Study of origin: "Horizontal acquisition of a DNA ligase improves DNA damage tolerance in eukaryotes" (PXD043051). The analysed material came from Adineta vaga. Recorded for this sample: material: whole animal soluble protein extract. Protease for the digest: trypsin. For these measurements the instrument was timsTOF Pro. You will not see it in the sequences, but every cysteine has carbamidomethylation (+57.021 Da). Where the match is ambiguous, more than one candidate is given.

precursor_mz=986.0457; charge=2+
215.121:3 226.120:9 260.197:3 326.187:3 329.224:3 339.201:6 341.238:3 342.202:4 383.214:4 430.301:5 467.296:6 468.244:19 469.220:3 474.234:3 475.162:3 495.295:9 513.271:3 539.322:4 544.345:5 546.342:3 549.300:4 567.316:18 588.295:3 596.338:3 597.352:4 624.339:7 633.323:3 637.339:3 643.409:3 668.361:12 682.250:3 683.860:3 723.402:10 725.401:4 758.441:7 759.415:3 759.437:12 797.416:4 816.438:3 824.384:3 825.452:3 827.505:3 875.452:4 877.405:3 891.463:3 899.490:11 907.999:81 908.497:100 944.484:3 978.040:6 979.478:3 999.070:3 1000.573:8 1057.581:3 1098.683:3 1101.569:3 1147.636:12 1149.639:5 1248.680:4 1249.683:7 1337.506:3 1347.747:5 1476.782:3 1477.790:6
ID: GVPQIEVTFEIDVNGILK (prob. 99%)
Mods: none; Formula: C90H147N21O28; Calculated mass: 1970.0724 Da; Precursor mass error: +2.2 ppm; Backbone bonds with an ion: 11 of 17; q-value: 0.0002; Observed mass: 1970.077 Da; Order not shown by the fragments: G1-V2, P3-I5, E10-I11, G15-I16, L17-K18
Ion assignments:
y16++ isotope	908.497
y16++	907.999
internal PQIE	468.244
internal PQIEV	567.316
y10+	1147.636
internal PQIEVT	668.361
y16-NH3++	899.490
b7+	723.402
b5+	495.295
y9+	1000.573
y7+	758.441
b6+	624.339
a5+	467.296
internal PQI	339.201
y13+ isotope	1477.790
y4+	430.301
y12+	1347.747
y5+	544.345
y11+	1248.680
internal IEV	342.202
y6+	643.409
y13+	1476.782
a6+	596.338
y2+	260.197